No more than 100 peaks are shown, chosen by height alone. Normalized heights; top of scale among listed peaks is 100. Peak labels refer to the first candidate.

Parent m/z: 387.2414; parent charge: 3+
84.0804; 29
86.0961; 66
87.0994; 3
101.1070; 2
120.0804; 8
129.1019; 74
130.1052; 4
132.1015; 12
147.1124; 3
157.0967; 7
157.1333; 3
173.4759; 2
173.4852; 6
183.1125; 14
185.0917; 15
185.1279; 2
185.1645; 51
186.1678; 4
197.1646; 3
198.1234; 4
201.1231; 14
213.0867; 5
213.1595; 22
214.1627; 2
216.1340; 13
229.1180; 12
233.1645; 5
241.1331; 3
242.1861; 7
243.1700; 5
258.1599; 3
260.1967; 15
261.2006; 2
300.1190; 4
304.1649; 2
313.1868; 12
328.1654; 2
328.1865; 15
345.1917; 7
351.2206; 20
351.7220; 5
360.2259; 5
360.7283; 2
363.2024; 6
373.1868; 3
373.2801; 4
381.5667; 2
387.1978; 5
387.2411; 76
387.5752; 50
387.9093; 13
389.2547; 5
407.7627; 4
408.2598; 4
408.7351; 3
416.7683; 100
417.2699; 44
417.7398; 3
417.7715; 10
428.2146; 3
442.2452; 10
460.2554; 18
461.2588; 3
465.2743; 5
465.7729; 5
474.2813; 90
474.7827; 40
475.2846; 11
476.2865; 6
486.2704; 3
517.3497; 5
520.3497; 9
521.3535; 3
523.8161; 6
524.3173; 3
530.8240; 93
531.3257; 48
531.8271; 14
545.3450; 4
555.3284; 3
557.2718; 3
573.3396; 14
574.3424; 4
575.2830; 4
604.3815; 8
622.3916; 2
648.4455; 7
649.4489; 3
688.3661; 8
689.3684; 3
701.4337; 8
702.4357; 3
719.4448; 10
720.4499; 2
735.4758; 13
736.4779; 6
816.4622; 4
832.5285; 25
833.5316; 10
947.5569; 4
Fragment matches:
84.08,imm. K-NH3
86.10,imm. L/I
87.10,imm. L/I 13C
101.11,imm. K
120.08,imm. F
132.10,y1
157.10,internal-PS-CO
185.09,internal-PS
185.16,a2
186.17,a2 13C
198.12,internal-SK-H2O
201.12,internal-LD-CO
213.09,internal-DP
213.16,b2
214.16,b2 13C
216.13,internal-SK
229.12,internal-LD
242.19,y2-H2O
243.17,y2-NH3
260.20,y2
261.20,y2 13C
300.12,internal-DPS
313.19,internal-PSK
328.19,b3
345.19,internal-SKF-H2O
363.20,internal-SKF
373.28,y3
381.57,precursor-NH3^3+
387.24,precursor^3+
387.58,precursor^3+ 13C
387.91,precursor^3+ 13C2
389.25,internal-KFL
407.76,y7-H2O^2+
416.77,y7^2+
417.27,y7^2+ 13C
417.77,y7^2+ 13C2
428.21,internal-DPSK
442.25,b8-NH3^2+
460.26,internal-PSKF
461.26,internal-PSKF 13C
465.27,y8-H2O^2+
465.77,y8-H2O^2+ 13C
474.28,y8^2+
474.78,y8^2+ 13C
475.28,y8^2+ 13C2
476.29,internal-SKFL
517.35,internal-KFLK
520.35,y4
521.35,y4 13C
530.82,y9^2+
531.33,y9^2+ 13C
531.83,y9^2+ 13C2
573.34,internal-PSKFL
574.34,internal-PSKFL 13C
648.45,y5
649.45,y5 13C
701.43,internal-PSKFLK
702.44,internal-PSKFLK 13C
735.48,y6
736.48,y6 13C
832.53,y7
833.53,y7 13C
947.56,y8
Best match: VLDPSKFLKI
ID confidence: confident
Mods: none
Molecular formula: C56H94N12O14
Precursor error: +1.0 ppm
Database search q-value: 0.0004
Protein match: Eukaryotic translation initiation factor 4 gamma 3 (EIF4G3, O43432)
Residues: 1046-1055

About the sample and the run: Organism: Homo sapiens. Experimental condition: run type: fraction series; strain: SK-N-MC expressing HLA-A*02:01; material: cells; health: Ewing sarcoma; treatment: interferon gamma; dose: 100 IU/mL; time: 24 h; extract: HLA class I peptides (bb7.2 immunoprecipitation); fraction: 10. The workflow contained no protease digestion step. Acquisition details: instrument Orbitrap Fusion, fragmentation HCD.